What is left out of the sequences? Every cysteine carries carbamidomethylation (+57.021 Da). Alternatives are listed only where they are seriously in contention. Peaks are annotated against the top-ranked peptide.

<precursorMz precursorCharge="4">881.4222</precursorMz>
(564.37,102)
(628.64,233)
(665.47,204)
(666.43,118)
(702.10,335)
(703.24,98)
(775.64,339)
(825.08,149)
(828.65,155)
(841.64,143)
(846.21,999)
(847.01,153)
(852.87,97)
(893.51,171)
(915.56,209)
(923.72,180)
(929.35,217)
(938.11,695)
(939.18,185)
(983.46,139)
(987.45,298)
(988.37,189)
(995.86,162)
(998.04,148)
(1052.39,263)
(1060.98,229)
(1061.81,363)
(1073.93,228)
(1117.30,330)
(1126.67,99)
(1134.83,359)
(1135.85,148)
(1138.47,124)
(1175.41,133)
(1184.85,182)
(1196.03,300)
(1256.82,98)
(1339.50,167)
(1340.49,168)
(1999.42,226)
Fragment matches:
564.37 y4
665.47 y5
828.65 y6
915.56 y7
938.11 y15++
1134.83 y18++
628.64 b11++
702.10 b12++
775.64 b13++
825.08 b14++
1073.93 b18++
1196.03 b20++
1117.30 b28+++
987.45 y16++ or b25+++
1060.98 y17++ or y27+++
1138.47 b10-H2O or b19++
1175.41 y19-H2O++ or y19-NH3++
1339.50 b23-H2O++ or b23-NH3++
Peptide call: [+42.0106]-HYAVAIGCEIVFFVPDREEDFASYTEFLR, probability 0.45

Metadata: Organism: Arabidopsis thaliana. Cleavage enzyme: trypsin. Acquired on LTQ Orbitrap Velos. Expect fragment mass errors of up to 0.5 m/z.